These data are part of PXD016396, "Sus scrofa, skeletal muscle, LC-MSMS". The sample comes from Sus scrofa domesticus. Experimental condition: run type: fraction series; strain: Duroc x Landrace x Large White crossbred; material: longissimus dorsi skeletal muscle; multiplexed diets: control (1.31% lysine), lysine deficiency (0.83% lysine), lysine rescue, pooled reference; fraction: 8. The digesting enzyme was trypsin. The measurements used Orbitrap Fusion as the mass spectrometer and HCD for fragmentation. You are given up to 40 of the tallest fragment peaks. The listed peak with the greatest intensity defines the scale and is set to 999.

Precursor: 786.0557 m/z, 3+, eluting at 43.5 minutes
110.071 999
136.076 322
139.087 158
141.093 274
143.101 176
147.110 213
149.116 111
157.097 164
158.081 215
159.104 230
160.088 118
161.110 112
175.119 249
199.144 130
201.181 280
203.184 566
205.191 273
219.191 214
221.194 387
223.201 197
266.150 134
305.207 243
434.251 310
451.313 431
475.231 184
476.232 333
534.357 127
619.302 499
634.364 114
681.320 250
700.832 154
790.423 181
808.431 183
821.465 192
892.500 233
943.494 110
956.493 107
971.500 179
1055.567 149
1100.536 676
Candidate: [iTRAQ8plex]-ESLSSYEHYASAEM[Oxidation]K[iTRAQ8plex], probability 0.99
PTMs: an iTRAQ 8-plex tag on the N-terminus, oxidation on M14 and an iTRAQ 8-plex tag on K15 | Precursor mass error: -2.6 ppm | Explained intensity: 49% | Cleavages seen: 8 of 14 | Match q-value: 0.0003 | Precursor neutral mass: 2355.145 Da | Residues whose order the peaks leave open: S2-L3, A10-M14
Fragment annotation:
110.071  Imm-H
136.076  Imm-Y
434.251  b1
451.313  y1
534.357  y2-CH4SO
619.302  b8²⁺
634.364  b3
700.832  b9²⁺
790.423  b5-H2O
808.431  b5
821.465  y5-CH4SO
892.500  y6-CH4SO
943.494  a6
956.493  y6
971.500  b6
1055.567  y7-CH4SO
1100.536  b7